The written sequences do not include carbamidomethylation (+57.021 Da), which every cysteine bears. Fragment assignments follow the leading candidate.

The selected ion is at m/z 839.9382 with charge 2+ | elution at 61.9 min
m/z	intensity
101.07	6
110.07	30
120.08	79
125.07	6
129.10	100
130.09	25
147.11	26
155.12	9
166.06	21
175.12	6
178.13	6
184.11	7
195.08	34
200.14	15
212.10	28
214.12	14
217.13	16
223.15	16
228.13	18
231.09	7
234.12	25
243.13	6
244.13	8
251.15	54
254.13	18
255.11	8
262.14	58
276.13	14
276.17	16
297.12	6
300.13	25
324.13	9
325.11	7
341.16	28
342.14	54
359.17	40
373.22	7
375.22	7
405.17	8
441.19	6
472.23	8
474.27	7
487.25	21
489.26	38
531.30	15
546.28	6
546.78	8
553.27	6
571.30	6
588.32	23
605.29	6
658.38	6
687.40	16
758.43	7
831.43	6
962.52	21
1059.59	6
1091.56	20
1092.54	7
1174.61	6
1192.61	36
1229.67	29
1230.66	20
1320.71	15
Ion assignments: 147.11 = y1, 262.14 = y2, 375.22 = y3, 489.26 = y4, 588.32 = y5, 687.40 = y6, 962.52 = y8, 1192.61 = y10, 1320.71 = y11, 212.10 = b2, 359.17 = b3, 1091.56 = b9, 546.28 = b9 2+, 129.10 = y1-H2O, 130.09 = y1-NH3, 244.13 = y2-H2O, 472.23 = y4-NH3, 571.30 = y5-NH3, 1174.61 = y10-H2O, 195.08 = b2-NH3, 341.16 = b3-H2O, 342.14 = b3-NH3, 184.11 = a2, 831.43 = precursor-NH3 2+, 200.14 = internal QV-CO, 214.12 = internal VN, 228.13 = internal QV, 231.09 = internal TE, 276.13 = internal FQ, 276.17 = internal FK, 373.22 = internal PFK, 405.17 = internal EFQ, 474.27 = internal PFKT, 101.07 = Imm-Q, 120.08 = Imm-F, 546.78 = b9 2+ 13C
Sequence: NPFKTEFQVVNLDK [99%]
Chemical formula: C77H119N19O23; Calculated monoisotopic mass: 1677.8726 Da; Error: -6.4 ppm; Share of listed intensity explained: 67%; Precursor neutral mass: 1677.862 Da; Residues the ladder does not order: N1-P2, T5-E6, F7-Q8

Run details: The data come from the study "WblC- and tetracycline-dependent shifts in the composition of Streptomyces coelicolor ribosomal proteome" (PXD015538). This one is from Streptomyces coelicolor A3(2). Conditions of this sample: strain: A3(2); material: 70S ribosome fraction; genotype: wild type; treatment: untreated. Enzymatic digestion was performed using trypsin. Which instrument and fragmentation? Q Exactive and HCD.